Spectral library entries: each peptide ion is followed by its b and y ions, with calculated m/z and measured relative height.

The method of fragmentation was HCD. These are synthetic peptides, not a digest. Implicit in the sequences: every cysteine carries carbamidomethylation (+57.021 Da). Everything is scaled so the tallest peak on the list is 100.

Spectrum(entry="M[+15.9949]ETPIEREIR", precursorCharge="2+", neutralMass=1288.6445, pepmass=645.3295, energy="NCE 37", data=[(175.119,54.7,"y1"),(277.085,18.5,"b2"),(288.203,100.0,"y2"),(378.133,7.2,"b3"),(417.246,8.2,"y3"),(456.767,38.5,"y7²⁺"),(507.291,87.7,"y8²⁺"),(571.812,15.2,"y9²⁺"),(573.347,2.9,"y4"),(912.526,10.4,"y7"),(1002.456,5.7,"b8"),(1013.574,2.5,"y8")])

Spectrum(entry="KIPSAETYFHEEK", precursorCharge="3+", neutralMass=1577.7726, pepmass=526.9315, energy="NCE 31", data=[(147.113,5.3,"y1"),(242.186,13.3,"b2"),(271.632,1.9,"y4²⁺"),(276.155,7.8,"y2"),(313.679,0.3,"b6²⁺"),(339.239,0.3,"b3"),(345.166,2.7,"y5²⁺"),(364.203,0.4,"b7²⁺"),(405.198,5.9,"y3"),(426.271,0.5,"b4"),(426.698,2.5,"y6²⁺"),(477.222,3.7,"y7²⁺"),(497.308,2.0,"b5"),(541.743,2.0,"y8²⁺"),(542.257,15.7,"y4"),(577.262,6.4,"y9²⁺"),(587.798,0.5,"b10²⁺"),(620.778,12.3,"y10²⁺"),(626.351,2.4,"b6"),(652.320,0.7,"b11²⁺"),(669.304,100.0,"y11²⁺"),(689.325,16.2,"y5"),(716.841,0.8,"b12²⁺"),(725.846,3.5,"y12²⁺"),(727.398,2.6,"b7"),(852.389,10.3,"y6"),(890.462,1.1,"b8"),(953.436,12.8,"y7"),(1037.530,0.3,"b9"),(1082.479,7.0,"y8"),(1153.516,10.4,"y9"),(1240.548,13.2,"y10"),(1337.601,0.5,"y11")])

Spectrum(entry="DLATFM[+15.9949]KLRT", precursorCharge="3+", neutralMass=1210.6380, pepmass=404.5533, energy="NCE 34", data=[(120.066,5.4,"y1"),(229.118,54.2,"b2"),(259.176,3.6,"y4²⁺"),(276.167,33.8,"y2"),(300.155,3.1,"b3"),(332.694,39.7,"y5²⁺"),(389.251,59.5,"y3"),(406.228,100.0,"y6²⁺"),(456.752,71.5,"y7²⁺"),(492.271,82.6,"y8²⁺"),(517.346,75.6,"y4"),(548.813,1.5,"y9²⁺"),(664.381,36.9,"y5"),(811.449,24.3,"y6"),(912.497,2.5,"y7")])

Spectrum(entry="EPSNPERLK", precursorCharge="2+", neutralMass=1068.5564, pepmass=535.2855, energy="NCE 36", data=[(147.113,5.0,"y1"),(227.103,4.0,"b2"),(260.197,2.5,"y2"),(314.135,0.5,"b3"),(321.700,11.1,"y5²⁺"),(378.722,2.7,"y6²⁺"),(416.298,10.1,"y3"),(422.238,1.8,"y7²⁺"),(428.178,0.2,"b4"),(470.764,7.2,"y8²⁺"),(545.341,6.5,"y4"),(642.393,100.0,"y5"),(756.436,11.2,"y6"),(810.374,0.9,"b7"),(843.468,23.2,"y7"),(923.458,1.8,"b8"),(940.521,1.4,"y8")])

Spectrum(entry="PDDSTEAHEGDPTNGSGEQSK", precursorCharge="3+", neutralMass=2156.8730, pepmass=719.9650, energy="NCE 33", data=[(147.113,13.8,"y1"),(213.087,60.9,"b2"),(234.145,35.4,"y2"),(328.114,51.7,"b3"),(362.203,18.7,"y3"),(403.686,1.5,"y8²⁺"),(415.146,17.0,"b4"),(427.170,31.8,"b8²⁺"),(491.246,6.4,"y4"),(491.691,24.6,"b9²⁺"),(502.736,29.6,"y10²⁺"),(516.194,4.1,"b5"),(520.202,10.5,"b10²⁺"),(548.267,23.0,"y5"),(577.715,100.0,"b11²⁺"),(626.242,6.5,"b12²⁺"),(635.299,18.1,"y6"),(645.236,10.0,"b6"),(676.766,4.5,"b13²⁺"),(692.321,70.1,"y7"),(716.273,19.4,"b7"),(721.811,20.7,"y14²⁺"),(733.787,2.9,"b14²⁺"),(757.329,13.5,"y15²⁺"),(762.298,2.2,"b15²⁺"),(806.364,44.3,"y8"),(821.851,6.4,"y16²⁺"),(834.324,2.1,"b17²⁺"),(853.332,11.1,"b8"),(872.374,9.5,"y17²⁺"),(907.412,21.1,"y9"),(915.890,14.5,"y18²⁺"),(973.404,26.2,"y19²⁺"),(982.375,7.1,"b9"),(1004.464,87.4,"y10"),(1030.917,35.0,"y20²⁺"),(1039.396,6.3,"b10"),(1119.491,6.2,"y11"),(1154.423,38.7,"b11"),(1176.513,23.1,"y12"),(1305.555,12.8,"y13"),(1352.524,2.4,"b13"),(1442.614,3.8,"y14"),(1513.651,2.5,"y15")])

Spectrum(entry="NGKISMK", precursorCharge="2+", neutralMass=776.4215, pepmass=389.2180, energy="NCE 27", data=[(147.113,69.4,"y1"),(172.072,15.6,"b2"),(278.153,16.7,"y2"),(303.686,5.8,"y5²⁺"),(332.197,40.0,"y6²⁺"),(365.185,36.3,"y3"),(413.251,8.2,"b4"),(478.269,74.8,"y4"),(500.283,8.5,"b5"),(606.364,28.9,"y5"),(631.323,9.1,"b6"),(663.386,100.0,"y6")])

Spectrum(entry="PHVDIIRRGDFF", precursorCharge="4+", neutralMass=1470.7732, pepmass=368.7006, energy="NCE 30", data=[(166.086,17.4,"y1"),(225.111,2.6,"b4²⁺"),(235.119,28.8,"b2"),(313.155,1.7,"y2"),(334.187,2.6,"b3"),(387.216,100.0,"b10³⁺"),(416.245,1.4,"b7²⁺"),(436.239,1.3,"b11³⁺"),(449.214,6.0,"b4"),(455.748,7.2,"y7²⁺"),(512.290,5.9,"y8²⁺"),(522.807,4.4,"b9²⁺"),(569.804,4.7,"y9²⁺"),(580.320,2.5,"b10²⁺")])

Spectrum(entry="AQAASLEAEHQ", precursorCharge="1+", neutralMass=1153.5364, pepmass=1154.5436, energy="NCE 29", data=[(147.076,7.1,"y1"),(200.103,6.9,"b2"),(271.140,14.3,"b3"),(284.135,100.0,"y2"),(342.177,10.2,"b4"),(413.178,28.9,"y3"),(429.209,8.7,"b5"),(484.215,64.4,"y4"),(542.293,10.9,"b6"),(613.258,38.9,"y5"),(671.336,20.3,"b7"),(726.342,20.0,"y6"),(742.373,19.9,"b8"),(813.374,28.3,"y7"),(871.416,26.4,"b9"),(884.411,16.1,"y8"),(955.448,20.1,"y9"),(1008.474,64.1,"b10"),(1083.506,2.1,"y10")])

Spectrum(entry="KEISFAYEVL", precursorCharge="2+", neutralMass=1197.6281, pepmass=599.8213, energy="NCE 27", data=[(132.102,20.8,"y1"),(231.170,22.5,"y2"),(258.145,2.0,"b2"),(338.687,1.2,"b6²⁺"),(360.213,1.1,"y3"),(371.229,5.5,"b3"),(420.219,2.4,"b7²⁺"),(458.261,1.6,"b4"),(484.740,5.9,"b8²⁺"),(523.276,0.6,"y4"),(534.274,1.3,"b9²⁺"),(605.329,6.2,"b5"),(676.366,28.2,"b6"),(839.430,28.6,"b7"),(968.472,100.0,"b8"),(1067.541,24.8,"b9")])

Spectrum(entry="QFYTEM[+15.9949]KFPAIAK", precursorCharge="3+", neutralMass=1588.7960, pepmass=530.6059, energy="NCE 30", data=[(147.113,47.0,"y1"),(218.150,34.3,"y2"),(250.166,15.8,"y5²⁺"),(276.134,17.8,"b2"),(323.700,2.1,"y6²⁺"),(331.234,10.5,"y3"),(387.747,4.4,"y7²⁺"),(402.271,11.7,"y4"),(461.265,28.8,"y8²⁺"),(499.324,100.0,"y5"),(525.786,15.2,"y9²⁺"),(576.310,61.0,"y10²⁺"),(646.392,34.4,"y6"),(657.842,45.7,"y11²⁺"),(669.288,5.9,"b5"),(731.376,8.2,"y12²⁺"),(774.487,12.5,"y7"),(921.523,4.6,"y8")])

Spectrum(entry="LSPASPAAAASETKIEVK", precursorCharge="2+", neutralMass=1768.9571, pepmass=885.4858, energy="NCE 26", data=[(147.113,4.0,"y1"),(201.123,1.2,"b2"),(246.181,3.1,"y2"),(369.213,2.9,"b4"),(375.224,2.3,"y3"),(456.245,6.2,"b5"),(657.867,17.6,"y13²⁺"),(701.383,8.3,"y14²⁺"),(785.428,100.0,"y16²⁺"),(812.433,3.5,"b17²⁺"),(828.944,6.6,"y17²⁺"),(933.525,2.8,"y8"),(1004.562,5.4,"y9"),(1075.599,5.3,"y10"),(1314.726,33.6,"y13"),(1401.758,5.7,"y14"),(1524.790,4.5,"b16"),(1569.848,2.7,"y16")])

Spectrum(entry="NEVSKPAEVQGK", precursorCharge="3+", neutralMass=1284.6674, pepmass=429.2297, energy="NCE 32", data=[(147.113,4.9,"y1"),(204.134,14.8,"y2"),(216.134,39.4,"y4²⁺"),(244.093,14.4,"b2"),(332.193,14.4,"y3"),(343.161,2.7,"b3"),(364.701,30.8,"y7²⁺"),(428.748,13.2,"y8²⁺"),(431.261,17.7,"y4"),(472.264,14.7,"y9²⁺"),(521.798,7.0,"y10²⁺"),(560.304,10.6,"y5"),(586.320,1.8,"y11²⁺"),(631.341,12.2,"y6"),(728.394,100.0,"y7"),(856.489,3.4,"y8"),(943.521,3.1,"y9")])